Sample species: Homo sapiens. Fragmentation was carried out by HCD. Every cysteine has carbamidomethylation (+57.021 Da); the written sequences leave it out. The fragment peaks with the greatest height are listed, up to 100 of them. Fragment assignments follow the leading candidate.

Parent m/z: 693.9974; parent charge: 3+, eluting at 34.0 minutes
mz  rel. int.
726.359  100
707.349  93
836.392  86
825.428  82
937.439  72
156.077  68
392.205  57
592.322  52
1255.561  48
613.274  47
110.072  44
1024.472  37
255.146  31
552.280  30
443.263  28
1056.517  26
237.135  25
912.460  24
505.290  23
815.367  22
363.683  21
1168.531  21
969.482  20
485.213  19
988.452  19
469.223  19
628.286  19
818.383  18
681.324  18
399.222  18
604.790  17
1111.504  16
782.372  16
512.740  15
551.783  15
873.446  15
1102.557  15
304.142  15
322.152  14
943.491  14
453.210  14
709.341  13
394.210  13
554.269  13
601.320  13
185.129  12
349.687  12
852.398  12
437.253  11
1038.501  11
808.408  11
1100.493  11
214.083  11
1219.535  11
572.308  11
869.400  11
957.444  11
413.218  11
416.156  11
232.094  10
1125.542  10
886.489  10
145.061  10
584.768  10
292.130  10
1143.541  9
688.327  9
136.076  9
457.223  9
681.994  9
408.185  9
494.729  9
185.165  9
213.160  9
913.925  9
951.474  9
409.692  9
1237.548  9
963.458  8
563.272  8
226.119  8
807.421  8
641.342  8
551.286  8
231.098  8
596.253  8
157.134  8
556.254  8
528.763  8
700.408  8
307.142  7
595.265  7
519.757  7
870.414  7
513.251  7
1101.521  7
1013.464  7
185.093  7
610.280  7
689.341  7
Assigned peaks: {"156.077": "y1", "255.146": "y2", "392.205": "y3", "505.290": "y4", "592.322": "y5", "707.349": "y6", "836.392": "y7", "937.439": "y8", "469.223": "y8²⁺", "1024.472": "y9", "512.740": "y9²⁺", "1111.504": "y10", "556.254": "y10²⁺", "1168.531": "y11", "584.768": "y11²⁺", "1255.561": "y12", "628.286": "y12²⁺", "185.093": "b2", "322.152": "b3", "485.213": "b4", "613.274": "b5", "307.142": "b5²⁺", "726.359": "b6", "363.683": "b6²⁺", "825.428": "b7", "413.218": "b7²⁺", "912.460": "b8", "969.482": "b9", "1056.517": "b10", "528.763": "b10²⁺", "1143.541": "b11", "237.135": "y2-H2O", "689.341": "y6-H2O", "818.383": "y7-H2O", "409.692": "y7-H2O²⁺", "1237.548": "y12-H2O", "304.142": "b3-H2O", "595.265": "b5-H2O", "596.253": "b5-NH3", "807.421": "b7-H2O", "808.408": "b7-NH3", "951.474": "b9-H2O", "1038.501": "b10-H2O", "519.757": "b10-H2O²⁺", "1125.542": "b11-H2O", "563.272": "b11-H2O²⁺", "457.223": "a4", "688.327": "parent-NH3³⁺", "145.061": "int. SG", "185.165": "int. LV-CO", "213.160": "int. LV", "214.083": "int. SGS-H2O", "231.098": "int. TE", "232.094": "int. SGS", "292.130": "int. YQ", "437.253": "int. SLHV", "453.210": "int. DSLH", "110.072": "imm H", "136.076": "imm Y"}
Peptide call: PSHYQLVSGSSTEDSLHVH - very high, 99%
PTMs: none; Elemental formula: C89H134N26O32; Calculated monoisotopic mass: 2078.9657 Da; Mass error: +2.2 ppm; Intensity explained: 73%; Bonds covered: 17 of 18; Source protein: E3 ubiquitin-protein ligase RNF19B (RNF19B, Q6ZMZ0); Residues: 597-615; Species: Homo sapiens; Precursor neutral mass: 2078.970 Da